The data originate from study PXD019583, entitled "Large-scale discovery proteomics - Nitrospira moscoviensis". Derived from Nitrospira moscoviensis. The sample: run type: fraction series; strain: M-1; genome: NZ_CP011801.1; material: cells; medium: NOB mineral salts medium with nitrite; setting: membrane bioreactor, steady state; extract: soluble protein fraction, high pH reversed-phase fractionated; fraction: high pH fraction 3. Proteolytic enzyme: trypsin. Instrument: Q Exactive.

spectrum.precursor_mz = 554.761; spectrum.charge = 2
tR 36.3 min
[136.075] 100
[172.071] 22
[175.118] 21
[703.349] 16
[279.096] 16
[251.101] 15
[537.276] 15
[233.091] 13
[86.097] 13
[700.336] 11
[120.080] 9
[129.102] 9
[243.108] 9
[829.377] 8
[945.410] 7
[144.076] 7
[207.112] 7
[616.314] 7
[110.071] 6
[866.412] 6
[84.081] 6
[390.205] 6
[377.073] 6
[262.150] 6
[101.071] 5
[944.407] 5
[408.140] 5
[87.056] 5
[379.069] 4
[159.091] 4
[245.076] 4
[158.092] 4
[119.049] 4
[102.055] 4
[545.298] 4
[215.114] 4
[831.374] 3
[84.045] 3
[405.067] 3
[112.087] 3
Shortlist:
1. (+57.02)-GGAYSGPTWR, moderate
Observed mass: 1107.507 Da
Peaks accounted for: 175.118 is y1, 616.314 is y5, 703.349 is y6, 866.412 is y7, 172.071 is b2, 243.108 is b3, 158.092 is y1-NH3, 87.056 is a1, 144.076 is a2, 215.114 is a3, 233.091 is YS-H2O internal, 251.101 is YS internal, 112.087 is imm. R-NH3, 136.075 is imm. Y, 159.091 is imm. W